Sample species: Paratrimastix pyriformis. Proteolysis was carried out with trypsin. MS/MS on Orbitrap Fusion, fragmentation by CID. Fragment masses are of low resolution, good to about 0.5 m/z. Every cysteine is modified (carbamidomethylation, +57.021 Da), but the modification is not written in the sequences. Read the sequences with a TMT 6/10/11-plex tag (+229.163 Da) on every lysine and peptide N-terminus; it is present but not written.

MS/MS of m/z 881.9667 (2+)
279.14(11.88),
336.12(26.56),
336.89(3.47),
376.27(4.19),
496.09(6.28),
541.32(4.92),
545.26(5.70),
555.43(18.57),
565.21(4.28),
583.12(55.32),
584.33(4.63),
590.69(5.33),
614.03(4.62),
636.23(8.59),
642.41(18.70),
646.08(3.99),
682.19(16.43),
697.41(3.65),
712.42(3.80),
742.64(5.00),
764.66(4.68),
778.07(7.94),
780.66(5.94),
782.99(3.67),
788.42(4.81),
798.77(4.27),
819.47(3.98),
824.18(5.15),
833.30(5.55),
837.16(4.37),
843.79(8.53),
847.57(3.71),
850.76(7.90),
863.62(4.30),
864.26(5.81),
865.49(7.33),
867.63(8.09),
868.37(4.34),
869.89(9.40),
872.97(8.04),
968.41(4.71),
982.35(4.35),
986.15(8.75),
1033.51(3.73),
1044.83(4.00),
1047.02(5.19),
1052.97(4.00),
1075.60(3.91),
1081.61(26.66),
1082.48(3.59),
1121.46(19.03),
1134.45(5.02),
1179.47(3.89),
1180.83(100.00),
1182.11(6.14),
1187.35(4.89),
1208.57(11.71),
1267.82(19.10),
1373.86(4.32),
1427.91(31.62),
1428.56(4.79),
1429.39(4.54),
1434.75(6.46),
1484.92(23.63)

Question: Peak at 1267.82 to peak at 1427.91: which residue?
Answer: The difference is 160.09, which corresponds to cysteine (C) with carbamidomethylation, residue mass 160.03.

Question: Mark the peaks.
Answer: b9 at 1180.83; y5 at 583.12; b11 at 1427.91; b8 at 1081.61; y3 at 336.12; b12 at 1484.92; b10 at 1267.82; y10 at 1121.46; b4 at 642.41; b3 at 555.43; y6 at 682.19; y2 at 279.14; y11 at 1208.57; b6 at 867.63; p-H2O^2 at 872.97; y13 at 1434.75; y4 at 496.09; y5-H2O at 565.21; b8+i at 1082.48

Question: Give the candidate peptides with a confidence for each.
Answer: VILSPQDVVSCGPY
Conf.: secure

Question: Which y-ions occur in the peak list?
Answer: y2, y3, y4, y5, y6, y10, y11 and y13.